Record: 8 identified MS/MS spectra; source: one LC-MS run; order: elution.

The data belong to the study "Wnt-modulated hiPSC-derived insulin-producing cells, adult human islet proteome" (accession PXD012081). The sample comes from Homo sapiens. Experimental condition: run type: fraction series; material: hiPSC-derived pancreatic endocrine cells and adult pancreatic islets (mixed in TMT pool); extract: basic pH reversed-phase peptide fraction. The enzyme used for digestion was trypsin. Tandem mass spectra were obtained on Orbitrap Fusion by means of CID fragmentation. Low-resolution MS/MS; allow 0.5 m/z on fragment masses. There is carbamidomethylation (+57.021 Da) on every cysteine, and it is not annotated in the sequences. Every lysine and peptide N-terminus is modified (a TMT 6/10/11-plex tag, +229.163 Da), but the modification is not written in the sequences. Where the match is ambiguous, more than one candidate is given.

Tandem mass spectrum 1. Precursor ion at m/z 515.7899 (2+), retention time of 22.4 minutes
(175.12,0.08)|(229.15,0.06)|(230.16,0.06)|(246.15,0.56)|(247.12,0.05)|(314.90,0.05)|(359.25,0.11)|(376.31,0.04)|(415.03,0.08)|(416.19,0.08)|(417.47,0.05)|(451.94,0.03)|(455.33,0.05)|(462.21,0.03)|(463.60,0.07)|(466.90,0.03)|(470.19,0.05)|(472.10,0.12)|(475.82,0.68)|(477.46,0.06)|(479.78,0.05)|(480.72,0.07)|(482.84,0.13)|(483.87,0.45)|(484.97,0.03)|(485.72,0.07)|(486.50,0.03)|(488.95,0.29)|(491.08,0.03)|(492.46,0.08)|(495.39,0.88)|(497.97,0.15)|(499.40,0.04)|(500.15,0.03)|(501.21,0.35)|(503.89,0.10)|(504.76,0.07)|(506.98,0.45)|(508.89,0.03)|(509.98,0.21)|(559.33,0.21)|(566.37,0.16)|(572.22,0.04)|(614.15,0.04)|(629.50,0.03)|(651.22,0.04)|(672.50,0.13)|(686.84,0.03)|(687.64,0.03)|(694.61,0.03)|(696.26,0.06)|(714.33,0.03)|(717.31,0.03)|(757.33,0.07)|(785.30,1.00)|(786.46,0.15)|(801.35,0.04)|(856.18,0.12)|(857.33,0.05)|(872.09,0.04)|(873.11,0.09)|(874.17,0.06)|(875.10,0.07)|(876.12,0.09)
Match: ELSPEAR
How sure: 90%
Could also be: -
Mods: only the fixed ones | Molecular formula: C41[13C]4H76N11[15N]O15 | Theoretical neutral mass: 1029.5658 Da | Cleavages seen: 3 of 6 | Neutral mass: 1029.565 Da
Peak assignments:
mz,ion
175.12,y1
246.15,y2
672.50,y6
359.25,b1
785.30,b5
229.15,y2-NH3
472.10,y4 or b2
559.33,b3 or y5
506.98,precursor-H2O++
786.46,b5 M+1

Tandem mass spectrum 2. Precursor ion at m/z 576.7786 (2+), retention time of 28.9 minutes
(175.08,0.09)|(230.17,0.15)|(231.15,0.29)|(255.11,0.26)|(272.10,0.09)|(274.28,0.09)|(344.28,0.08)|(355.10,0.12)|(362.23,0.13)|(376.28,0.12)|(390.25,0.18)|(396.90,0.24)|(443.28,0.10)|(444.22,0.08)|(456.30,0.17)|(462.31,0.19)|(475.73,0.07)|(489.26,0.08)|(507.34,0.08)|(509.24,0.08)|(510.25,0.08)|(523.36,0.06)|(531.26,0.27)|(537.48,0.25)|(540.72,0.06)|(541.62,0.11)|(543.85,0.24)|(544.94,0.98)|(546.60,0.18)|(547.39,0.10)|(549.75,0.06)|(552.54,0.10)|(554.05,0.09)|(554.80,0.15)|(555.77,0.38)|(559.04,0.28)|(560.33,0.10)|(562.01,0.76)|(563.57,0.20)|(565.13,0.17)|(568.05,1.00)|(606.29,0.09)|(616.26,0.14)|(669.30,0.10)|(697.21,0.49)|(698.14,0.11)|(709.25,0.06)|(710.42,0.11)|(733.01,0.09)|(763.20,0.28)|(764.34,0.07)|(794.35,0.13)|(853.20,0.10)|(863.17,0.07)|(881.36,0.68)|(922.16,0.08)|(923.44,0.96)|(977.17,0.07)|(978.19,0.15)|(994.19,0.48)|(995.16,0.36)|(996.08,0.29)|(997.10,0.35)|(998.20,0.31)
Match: CFCPSPR
How sure: 99%
Could also be: -
Mods: only the fixed ones | Molecular formula: C46[13C]4H78N13[15N]O13S2 | Theoretical neutral mass: 1151.5419 Da | Cleavages seen: 6 of 6 | Neutral mass: 1151.543 Da
Peak assignments:
mz,ion
175.08,y1
272.10,y2
456.30,y4
616.26,y5
763.20,y6
390.25,b1
537.48,b2
697.21,b3
794.35,b4
881.36,b5
255.11,y2-NH3
863.17,b5-H2O
362.23,a1
509.24,a2
669.30,a3
568.05,precursor-H2O++
698.14,b3 M+1
764.34,y6 M+1

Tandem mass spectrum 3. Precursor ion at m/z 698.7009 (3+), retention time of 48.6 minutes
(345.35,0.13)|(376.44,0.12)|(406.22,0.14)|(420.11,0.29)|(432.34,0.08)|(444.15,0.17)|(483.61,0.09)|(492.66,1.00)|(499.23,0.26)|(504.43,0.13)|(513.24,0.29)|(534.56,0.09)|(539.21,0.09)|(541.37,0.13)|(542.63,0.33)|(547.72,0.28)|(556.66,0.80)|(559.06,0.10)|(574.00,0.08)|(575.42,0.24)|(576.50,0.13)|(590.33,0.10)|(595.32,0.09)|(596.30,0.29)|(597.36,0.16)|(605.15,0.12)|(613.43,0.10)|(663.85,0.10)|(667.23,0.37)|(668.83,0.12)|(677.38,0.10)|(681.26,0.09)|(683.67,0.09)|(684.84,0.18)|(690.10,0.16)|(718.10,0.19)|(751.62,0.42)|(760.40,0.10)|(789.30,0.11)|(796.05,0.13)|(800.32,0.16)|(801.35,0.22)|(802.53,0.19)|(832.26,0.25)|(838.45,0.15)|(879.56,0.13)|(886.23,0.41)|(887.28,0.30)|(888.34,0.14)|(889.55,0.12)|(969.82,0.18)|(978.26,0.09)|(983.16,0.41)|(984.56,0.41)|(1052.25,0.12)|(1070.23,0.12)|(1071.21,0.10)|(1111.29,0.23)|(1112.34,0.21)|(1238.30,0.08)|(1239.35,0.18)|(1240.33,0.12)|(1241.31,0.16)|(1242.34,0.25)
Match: RVQPQWSPPAGTQPCR
How sure: 99%
Could also be: -
Mods: only the fixed ones | Molecular formula: C88[13C]4H145N28[15N]O25S | Theoretical neutral mass: 2093.0792 Da | Cleavages seen: 6 of 15 | Neutral mass: 2093.081 Da
Peak assignments:
mz,ion
718.10,y6
789.30,y7
886.23,y8
983.16,y9
492.66,y9++
1070.23,y10
838.45,b5
1111.29,b7
556.66,b7++
1238.30,y11-H2O
887.28,y8 M+1
1071.21,y10 M+1

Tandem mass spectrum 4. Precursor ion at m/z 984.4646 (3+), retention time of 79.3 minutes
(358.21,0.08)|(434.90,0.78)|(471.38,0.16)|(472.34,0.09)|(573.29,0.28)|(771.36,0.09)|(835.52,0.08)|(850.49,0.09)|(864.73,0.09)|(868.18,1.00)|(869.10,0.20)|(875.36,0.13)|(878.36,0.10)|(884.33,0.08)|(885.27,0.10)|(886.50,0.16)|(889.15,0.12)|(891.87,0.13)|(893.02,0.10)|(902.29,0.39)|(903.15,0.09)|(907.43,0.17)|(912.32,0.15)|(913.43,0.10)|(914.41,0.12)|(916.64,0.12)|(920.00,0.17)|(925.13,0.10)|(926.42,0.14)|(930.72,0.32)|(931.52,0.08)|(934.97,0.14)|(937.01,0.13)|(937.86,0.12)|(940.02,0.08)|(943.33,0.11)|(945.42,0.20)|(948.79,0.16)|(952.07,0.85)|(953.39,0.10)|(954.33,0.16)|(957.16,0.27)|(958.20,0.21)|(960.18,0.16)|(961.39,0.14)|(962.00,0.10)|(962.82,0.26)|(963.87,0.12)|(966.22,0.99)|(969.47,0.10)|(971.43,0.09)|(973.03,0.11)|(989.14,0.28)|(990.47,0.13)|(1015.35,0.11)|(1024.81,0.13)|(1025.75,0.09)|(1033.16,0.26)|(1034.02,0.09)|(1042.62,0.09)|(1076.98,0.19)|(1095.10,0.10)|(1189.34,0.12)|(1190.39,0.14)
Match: NSPSSSLSPGSGGTDSDSSFPPTPTAER
How sure: 90%
Could also be: -
Mods: only the fixed ones | Molecular formula: C119[13C]4H192N33[15N]O50 | Theoretical neutral mass: 2950.3631 Da | Cleavages seen: 6 of 27 | Neutral mass: 2950.372 Da
Peak assignments:
mz,ion
573.29,y5
771.36,y7
868.18,y8
434.90,y8++
1015.35,y9
1189.34,y11
902.29,b7
1042.62,b20++
884.33,b7-H2O
885.27,b7-NH3
869.10,y8 M+1
903.15,b7 M+1

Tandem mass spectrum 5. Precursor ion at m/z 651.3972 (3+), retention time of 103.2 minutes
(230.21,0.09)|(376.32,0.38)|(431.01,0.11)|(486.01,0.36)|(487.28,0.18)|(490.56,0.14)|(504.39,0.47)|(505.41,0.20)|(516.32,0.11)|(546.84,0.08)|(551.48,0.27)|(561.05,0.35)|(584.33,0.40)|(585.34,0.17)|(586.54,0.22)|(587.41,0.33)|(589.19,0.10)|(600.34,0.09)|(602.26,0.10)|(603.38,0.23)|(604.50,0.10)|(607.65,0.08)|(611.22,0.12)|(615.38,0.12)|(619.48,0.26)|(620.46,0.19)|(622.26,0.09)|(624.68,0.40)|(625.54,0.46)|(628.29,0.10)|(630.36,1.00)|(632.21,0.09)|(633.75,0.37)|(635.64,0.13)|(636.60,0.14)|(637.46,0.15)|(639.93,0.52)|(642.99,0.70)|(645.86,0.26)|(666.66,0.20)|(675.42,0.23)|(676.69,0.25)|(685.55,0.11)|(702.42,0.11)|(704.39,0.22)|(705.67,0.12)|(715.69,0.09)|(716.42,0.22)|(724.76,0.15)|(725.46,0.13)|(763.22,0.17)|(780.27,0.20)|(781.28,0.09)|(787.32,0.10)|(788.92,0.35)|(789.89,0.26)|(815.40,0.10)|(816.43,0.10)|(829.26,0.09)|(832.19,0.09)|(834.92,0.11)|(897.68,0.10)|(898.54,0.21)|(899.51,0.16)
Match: DKASFLQTVQK
How sure: 99%
Could also be: -
Mods: only the fixed ones | Molecular formula: C80[13C]12H153N18[15N]3O24 | Theoretical neutral mass: 1951.1711 Da | Cleavages seen: 7 of 10 | Neutral mass: 1951.170 Da
Peak assignments:
mz,ion
376.32,y1
504.39,y2
603.38,y3
704.39,y4
546.84,y7++
702.42,b2
431.01,b4++
561.05,b6++
624.68,b7++
675.42,b8++
788.92,b10++
505.41,y2 M+1
604.50,y3 M+1

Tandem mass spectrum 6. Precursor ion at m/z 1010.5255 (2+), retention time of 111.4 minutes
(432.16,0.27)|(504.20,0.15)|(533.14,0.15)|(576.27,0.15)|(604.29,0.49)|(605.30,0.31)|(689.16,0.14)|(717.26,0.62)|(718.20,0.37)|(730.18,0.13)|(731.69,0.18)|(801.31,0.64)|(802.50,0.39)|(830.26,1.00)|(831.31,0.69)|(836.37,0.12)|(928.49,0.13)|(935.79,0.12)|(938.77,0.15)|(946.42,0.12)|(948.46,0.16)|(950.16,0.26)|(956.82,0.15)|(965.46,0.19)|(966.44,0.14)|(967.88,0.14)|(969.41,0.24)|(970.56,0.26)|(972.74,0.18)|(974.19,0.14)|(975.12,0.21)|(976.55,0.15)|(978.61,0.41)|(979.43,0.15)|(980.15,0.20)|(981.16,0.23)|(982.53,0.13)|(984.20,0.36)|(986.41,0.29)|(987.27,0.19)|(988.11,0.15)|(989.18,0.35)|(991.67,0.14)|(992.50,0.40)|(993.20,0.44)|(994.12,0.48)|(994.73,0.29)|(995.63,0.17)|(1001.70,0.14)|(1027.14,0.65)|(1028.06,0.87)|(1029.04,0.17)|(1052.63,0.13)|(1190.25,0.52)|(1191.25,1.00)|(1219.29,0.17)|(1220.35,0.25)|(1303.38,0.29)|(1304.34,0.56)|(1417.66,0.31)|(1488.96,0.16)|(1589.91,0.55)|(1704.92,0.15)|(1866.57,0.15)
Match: SDTAIIYPEAPEELSR
How sure: 99%
Could also be: -
Mods: only the fixed ones | Molecular formula: C86[13C]4H143N20[15N]O31 | Theoretical neutral mass: 2019.0363 Da | Cleavages seen: 9 of 15 | Neutral mass: 2019.036 Da
Peak assignments:
mz,ion
504.20,y4
730.18,y6
801.31,y7
1027.14,y9
1190.25,y10
1303.38,y11
432.16,b2
533.14,b3
604.29,b4
717.26,b5
830.26,b6
993.20,b7
1219.29,b9
689.16,a5
965.46,a7
718.20,b5 M+1
802.50,y7 M+1

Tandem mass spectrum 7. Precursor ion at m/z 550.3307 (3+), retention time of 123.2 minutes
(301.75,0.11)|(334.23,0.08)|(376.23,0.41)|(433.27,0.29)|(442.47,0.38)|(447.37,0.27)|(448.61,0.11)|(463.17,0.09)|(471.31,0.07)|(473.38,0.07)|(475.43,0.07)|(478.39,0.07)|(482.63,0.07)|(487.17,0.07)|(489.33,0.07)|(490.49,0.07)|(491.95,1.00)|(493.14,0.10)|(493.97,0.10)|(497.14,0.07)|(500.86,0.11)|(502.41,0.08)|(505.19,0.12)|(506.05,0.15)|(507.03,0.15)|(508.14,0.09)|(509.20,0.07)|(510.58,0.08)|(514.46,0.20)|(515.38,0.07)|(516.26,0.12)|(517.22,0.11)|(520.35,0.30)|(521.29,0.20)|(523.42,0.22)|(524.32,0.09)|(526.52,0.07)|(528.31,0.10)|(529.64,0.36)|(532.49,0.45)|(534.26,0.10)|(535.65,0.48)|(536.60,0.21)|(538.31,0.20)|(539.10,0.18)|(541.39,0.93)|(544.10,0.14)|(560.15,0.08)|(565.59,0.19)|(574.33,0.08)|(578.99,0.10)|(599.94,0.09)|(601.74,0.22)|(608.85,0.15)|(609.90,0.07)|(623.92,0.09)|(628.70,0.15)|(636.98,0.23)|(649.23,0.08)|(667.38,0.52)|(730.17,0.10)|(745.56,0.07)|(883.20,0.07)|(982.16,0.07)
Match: IQIGNQVFSGK
How sure: 99%
Could also be: -
Mods: only the fixed ones | Molecular formula: C69[13C]8H127N17[15N]2O20 | Theoretical neutral mass: 1647.9714 Da | Cleavages seen: 7 of 10 | Neutral mass: 1647.970 Da
Peak assignments:
mz,ion
376.23,y1
433.27,y2
520.35,y3
667.38,y4
334.23,y4++
505.19,y7++
471.31,b2
442.47,b6++
491.95,b7++
565.59,b8++
608.85,b9++
502.41,y3-H2O
599.94,b9-H2O++

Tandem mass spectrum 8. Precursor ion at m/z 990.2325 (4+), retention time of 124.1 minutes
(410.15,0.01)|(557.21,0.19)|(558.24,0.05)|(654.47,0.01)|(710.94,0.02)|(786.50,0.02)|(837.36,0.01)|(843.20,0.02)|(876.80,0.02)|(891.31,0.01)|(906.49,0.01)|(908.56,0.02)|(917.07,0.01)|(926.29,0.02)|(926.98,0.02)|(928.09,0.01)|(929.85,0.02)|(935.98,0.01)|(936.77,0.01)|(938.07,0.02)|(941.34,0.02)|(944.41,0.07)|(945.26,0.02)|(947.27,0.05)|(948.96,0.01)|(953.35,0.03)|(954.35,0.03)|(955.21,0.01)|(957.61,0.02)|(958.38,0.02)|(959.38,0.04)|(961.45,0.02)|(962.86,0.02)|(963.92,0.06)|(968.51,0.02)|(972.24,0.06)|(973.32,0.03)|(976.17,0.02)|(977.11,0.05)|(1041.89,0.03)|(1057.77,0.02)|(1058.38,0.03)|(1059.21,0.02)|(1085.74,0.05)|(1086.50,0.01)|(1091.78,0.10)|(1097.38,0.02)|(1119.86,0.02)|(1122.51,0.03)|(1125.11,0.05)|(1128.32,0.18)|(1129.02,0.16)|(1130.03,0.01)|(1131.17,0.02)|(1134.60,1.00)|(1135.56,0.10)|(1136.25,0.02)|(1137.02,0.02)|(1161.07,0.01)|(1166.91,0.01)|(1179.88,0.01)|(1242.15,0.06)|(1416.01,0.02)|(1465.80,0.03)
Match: QLHLEGASLELSDDDTESKTSDVNETQPPQSE
How sure: 90%
Could also be: -
Mods: only the fixed ones | Molecular formula: C159[13C]8H267N41[15N]2O67 | Theoretical neutral mass: 3956.9017 Da | Cleavages seen: 6 of 31 | Neutral mass: 3956.901 Da
Peak assignments:
mz,ion
557.21,y5
1128.32,y10
1041.89,b17++
1085.74,b18++
1058.38,b25+++
1091.78,b26+++
1134.60,b27+++
1129.02,b27-NH3+++ or b27-H2O+++
558.24,y5 M+1